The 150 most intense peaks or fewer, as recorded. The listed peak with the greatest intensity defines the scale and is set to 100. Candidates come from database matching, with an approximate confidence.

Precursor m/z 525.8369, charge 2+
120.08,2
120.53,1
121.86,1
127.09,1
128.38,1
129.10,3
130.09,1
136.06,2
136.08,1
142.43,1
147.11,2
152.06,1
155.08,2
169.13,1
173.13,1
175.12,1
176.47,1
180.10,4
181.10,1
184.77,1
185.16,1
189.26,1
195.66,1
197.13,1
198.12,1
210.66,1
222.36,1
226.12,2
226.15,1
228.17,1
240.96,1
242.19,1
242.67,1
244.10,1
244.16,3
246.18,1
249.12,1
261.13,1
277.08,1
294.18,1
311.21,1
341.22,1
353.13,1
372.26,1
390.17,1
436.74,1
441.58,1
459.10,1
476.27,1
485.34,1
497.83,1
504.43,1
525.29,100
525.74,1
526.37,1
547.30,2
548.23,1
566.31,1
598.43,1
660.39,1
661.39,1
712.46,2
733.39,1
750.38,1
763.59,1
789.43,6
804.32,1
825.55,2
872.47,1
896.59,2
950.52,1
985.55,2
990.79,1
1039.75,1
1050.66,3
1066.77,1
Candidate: GPALNLLKPK
P(correct): 0.99
Modified residues: none | Elemental formula: C49H87N13O12 | Mass error: -0.4 ppm | Share of listed intensity explained: 16% | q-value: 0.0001 | Precursor neutral mass: 1049.659 Da
Peaks accounted for: 129.10 y1-H2O, 1050.66 parent, 244.16 y2, 226.12 b3, 712.46 y6, 896.59 y8, 825.55 y7, 147.11 y1, 155.08 b2, 127.09 a2, 372.26 y3, 485.34 y4, 130.09 y1-NH3, 341.22 int(LNL), 661.39 b7-H2O, 226.15 y2-H2O, 598.43 y5, 198.12 a3

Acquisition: This one is from Arabidopsis thaliana. Recorded for this sample: strain: Col-0; extract: anti-YFP co-immunoprecipitate. Proteins were cut into peptides with trypsin. These spectra were measured on Q Exactive. Peaks come from MaxQuant's processed lists, in which most multiply charged fragments are given as 1+.